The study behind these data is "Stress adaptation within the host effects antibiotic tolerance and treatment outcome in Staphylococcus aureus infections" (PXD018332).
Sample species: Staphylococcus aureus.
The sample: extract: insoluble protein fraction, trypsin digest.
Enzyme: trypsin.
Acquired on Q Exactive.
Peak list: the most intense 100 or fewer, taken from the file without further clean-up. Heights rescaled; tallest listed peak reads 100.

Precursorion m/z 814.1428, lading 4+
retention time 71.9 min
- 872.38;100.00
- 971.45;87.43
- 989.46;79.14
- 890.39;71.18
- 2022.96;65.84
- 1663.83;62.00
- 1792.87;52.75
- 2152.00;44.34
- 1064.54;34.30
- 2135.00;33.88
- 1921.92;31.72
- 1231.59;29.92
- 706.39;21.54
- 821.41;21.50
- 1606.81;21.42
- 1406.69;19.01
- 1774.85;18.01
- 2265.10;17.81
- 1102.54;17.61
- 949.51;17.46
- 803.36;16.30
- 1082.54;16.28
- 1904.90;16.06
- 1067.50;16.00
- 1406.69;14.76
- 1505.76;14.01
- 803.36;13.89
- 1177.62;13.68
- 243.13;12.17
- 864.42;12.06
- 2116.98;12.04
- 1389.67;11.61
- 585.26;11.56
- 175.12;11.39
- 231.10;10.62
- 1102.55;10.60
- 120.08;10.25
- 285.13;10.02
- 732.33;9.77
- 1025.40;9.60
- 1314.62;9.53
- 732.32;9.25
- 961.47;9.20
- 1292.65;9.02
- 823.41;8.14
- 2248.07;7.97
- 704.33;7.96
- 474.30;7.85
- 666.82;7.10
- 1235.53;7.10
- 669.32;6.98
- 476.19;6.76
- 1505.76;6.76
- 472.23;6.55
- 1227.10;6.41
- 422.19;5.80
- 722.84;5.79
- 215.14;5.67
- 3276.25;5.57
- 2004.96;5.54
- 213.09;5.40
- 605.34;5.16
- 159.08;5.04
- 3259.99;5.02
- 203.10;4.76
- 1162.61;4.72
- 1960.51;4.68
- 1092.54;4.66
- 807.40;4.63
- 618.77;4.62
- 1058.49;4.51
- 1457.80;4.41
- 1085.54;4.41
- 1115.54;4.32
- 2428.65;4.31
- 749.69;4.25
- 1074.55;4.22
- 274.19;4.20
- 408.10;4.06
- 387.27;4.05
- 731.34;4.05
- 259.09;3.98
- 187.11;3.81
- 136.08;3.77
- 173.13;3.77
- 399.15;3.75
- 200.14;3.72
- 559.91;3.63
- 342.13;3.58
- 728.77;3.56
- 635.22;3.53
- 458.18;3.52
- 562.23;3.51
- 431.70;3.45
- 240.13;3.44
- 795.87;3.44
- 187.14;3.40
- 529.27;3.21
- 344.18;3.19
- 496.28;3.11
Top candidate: HFHYFASVIETEEGTVNDIDKDTMSIVR (prob. 99%)
Modifications: none
Cleavages seen: 26 of 27
Taxon: Staphylococcus aureus
Residues the ladder does not order: H1-F2
Explained peaks: imm(F) 120.08, imm(Y) 136.08, int AS 159.08, y1 175.12, int SV 187.11, int ET-CO 203.10, int ET-H2O 213.09, int IE-CO 215.14, int ET 231.10, int IE 243.13, int EE 259.09, y2 274.19, b2 285.13, int IET 344.18, y3 387.27, b3 422.19, y4 474.30, b4 585.26, y5 605.34, b11++ 666.82, a5 704.33, y6 706.39, b12++ 731.34, b5 732.33, b13++ 795.87, b6 803.36, y7 821.41, y15-H2O++ 823.41, b7-H2O 872.38, b7 890.39, y8 949.51, y17++ 961.47, b8-H2O 971.45, b8 989.46, y9 1064.54, y19-H2O++ 1067.50, a9 1074.55, b9 1102.55, y10 1177.62, b10 1231.59, y11 1292.65, b11-H2O 1314.62, y12-NH3 1389.67, y12 1406.69, y13 1505.76, y14 1606.81, y15 1663.83, y16-H2O 1774.85, y16 1792.87, y17-NH3 1904.90, y17 1921.92, y18-H2O 2004.96, y18 2022.96, y19-NH3 2135.00, y19 2152.00, y20-NH3 2248.07, y20 2265.10